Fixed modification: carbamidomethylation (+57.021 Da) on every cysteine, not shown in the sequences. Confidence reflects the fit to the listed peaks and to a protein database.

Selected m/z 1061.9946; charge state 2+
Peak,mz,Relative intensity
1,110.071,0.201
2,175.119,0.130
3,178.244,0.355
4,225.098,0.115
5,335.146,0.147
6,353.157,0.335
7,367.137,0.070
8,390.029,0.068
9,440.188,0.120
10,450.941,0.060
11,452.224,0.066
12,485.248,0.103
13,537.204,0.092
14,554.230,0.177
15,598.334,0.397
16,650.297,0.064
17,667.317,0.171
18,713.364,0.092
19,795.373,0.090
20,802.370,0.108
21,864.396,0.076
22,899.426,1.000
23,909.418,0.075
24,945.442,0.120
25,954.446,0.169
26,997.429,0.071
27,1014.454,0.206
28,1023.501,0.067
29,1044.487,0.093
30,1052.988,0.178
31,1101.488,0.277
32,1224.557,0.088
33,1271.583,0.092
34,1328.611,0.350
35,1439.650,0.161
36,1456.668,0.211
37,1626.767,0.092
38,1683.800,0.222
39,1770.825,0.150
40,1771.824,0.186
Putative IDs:
1. TNHSGGIQGGISN[Deamidated]GEDIYFR (confidence 99%)
PTMs: deamidation on N13
Formula: C90H135N27O33
Calculated mass: 2121.9716 Da
Mass error: +1.5 ppm
Explained intensity: 85%
Organism: Prevotella intermedia
Precursor neutral mass: 2121.975 Da
Peak annotations: 175.119 y(1), 485.248 y(3), 598.334 y(4), 713.364 y(5), 899.426 y(7), 1014.454 y(8), 1101.488 y(9), 1271.583 y(11), 1328.611 y(12), 1456.668 y(13), 1626.767 y(15), 1683.800 y(16), 1770.825 y(17), 954.446 y(18)^2, 353.157 b(3), 440.188 b(4), 554.230 b(6), 667.317 b(7), 795.373 b(8), 909.418 b(10), 1224.557 b(13), 997.429 y(8)-NH3, 1439.650 y(13)-NH3, 945.442 y(18)-H2O^2, 335.146 b(3)-H2O, 537.204 b(6)-NH3, 1052.988 parent-H2O^2, 225.098 internal HS, 110.071 immonium H, 1771.824 y(17) M+1

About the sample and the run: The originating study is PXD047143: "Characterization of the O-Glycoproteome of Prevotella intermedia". Sample origin: Prevotella intermedia ATCC 25611 = DSM 20706. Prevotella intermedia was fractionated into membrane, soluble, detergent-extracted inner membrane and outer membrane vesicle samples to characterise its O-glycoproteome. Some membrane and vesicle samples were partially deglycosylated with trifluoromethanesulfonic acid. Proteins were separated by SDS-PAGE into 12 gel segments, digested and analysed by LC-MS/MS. Cleavage enzyme: trypsin. Instrument = Orbitrap Fusion Lumos; fragmentation = HCD.